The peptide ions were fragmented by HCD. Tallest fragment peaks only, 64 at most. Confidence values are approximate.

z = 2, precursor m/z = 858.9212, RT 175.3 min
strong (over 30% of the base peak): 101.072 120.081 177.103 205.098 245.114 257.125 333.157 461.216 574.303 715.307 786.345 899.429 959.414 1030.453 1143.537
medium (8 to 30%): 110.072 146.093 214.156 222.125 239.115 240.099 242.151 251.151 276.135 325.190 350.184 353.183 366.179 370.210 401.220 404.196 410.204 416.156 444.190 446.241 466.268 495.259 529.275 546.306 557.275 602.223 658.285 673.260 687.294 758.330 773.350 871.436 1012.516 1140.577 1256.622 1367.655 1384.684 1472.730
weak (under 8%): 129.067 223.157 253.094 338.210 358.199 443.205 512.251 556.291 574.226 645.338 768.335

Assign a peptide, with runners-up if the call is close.
GFQQILAGEYDHLPE, 99%

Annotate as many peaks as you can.
Imm-Q 101.072
Imm-H 110.072
Imm-F 120.081
int. AG 129.067
a2 177.103
b2 205.098
int. QI-CO 214.156
int. HL-CO 223.157
int. QI 242.151
y2 245.114
int. HL 251.151
int. DH 253.094
int. QQ 257.125
int. FQ 276.135
b3 333.157
y3 358.199
int. DHL 366.179
int. QQI 370.210
int. FQQ 404.196
int. YDH 416.156
b4-H2O 443.205
b4-NH3 444.190
b4 461.216
y4 495.259
a5 546.306
b5-H2O 556.291
b5-NH3 557.275
b5 574.303
y6 773.350
y8 959.414
y9 1030.453
y10 1143.537
y11 1256.622
y12-NH3 1367.655
y12 1384.684
b13 1472.730